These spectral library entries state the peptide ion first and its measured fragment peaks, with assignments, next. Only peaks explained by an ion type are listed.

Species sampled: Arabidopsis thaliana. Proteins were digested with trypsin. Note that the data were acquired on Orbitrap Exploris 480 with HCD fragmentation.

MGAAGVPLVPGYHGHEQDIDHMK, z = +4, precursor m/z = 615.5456
129.103	0.068 = y(1)-H2O
136.076	0.029 = imm. Y
147.113	0.045 = y(1)
155.082	0.046 = int PG
183.150	0.198 = int PL-CO
189.070	0.132 = b(2)
200.104	0.051 = int GAA
211.145	0.372 = int PL
254.151	0.033 = int GVP
257.125	0.060 = int GAAG
260.107	0.123 = b(3)
269.108	0.026 = int HM
278.154	0.065 = y(2)
310.213	0.101 = int VPL
331.145	0.024 = b(4)
388.167	0.060 = b(5)
415.213	0.136 = y(3)
455.205	0.053 = int PGYH
459.240	0.115 = a(6)
487.235	0.234 = b(6)
512.227	0.037 = y(4)-H2O
530.241	0.039 = y(4)
555.249	0.209 = y(14)³⁺
584.288	0.078 = b(7)
606.287	0.029 = b(18)³⁺
643.325	0.062 = y(5)
649.286	0.047 = int PGYHGH
658.318	0.035 = y(17)³⁺
669.376	0.046 = a(8)
673.801	0.079 = y(11)²⁺
697.372	0.170 = b(8)
755.333	0.043 = y(12)²⁺
758.352	0.030 = y(6)
783.844	0.106 = y(13)²⁺
823.365	0.148 = y(14)-H2O²⁺
832.370	1.000 = y(14)²⁺
881.905	0.104 = y(15)²⁺
886.404	0.030 = y(7)
938.449	0.030 = y(16)²⁺
986.973	0.107 = y(17)²⁺
1015.456	0.042 = y(8)
1134.501	0.041 = y(9)-H2O
1152.509	0.053 = y(9)
1209.535	0.110 = y(10)
Confidence: very high

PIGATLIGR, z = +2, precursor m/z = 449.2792
158.093	0.015 = y(1)-NH3
171.114	0.027 = int IG
175.120	0.044 = y(1)
183.150	0.695 = a(2)
211.145	0.111 = b(2)
215.140	0.012 = int TL
230.114	0.013 = int GAT
268.167	0.060 = b(3)
328.199	0.021 = y(3)-NH3
343.198	0.022 = int IGAT
345.226	0.023 = y(3)
458.311	0.044 = y(4)
559.358	0.102 = y(5)
630.397	0.052 = y(6)
669.405	0.026 = y(7)-H2O
687.417	1.000 = y(7)
800.502	0.282 = y(8)
Confidence: very high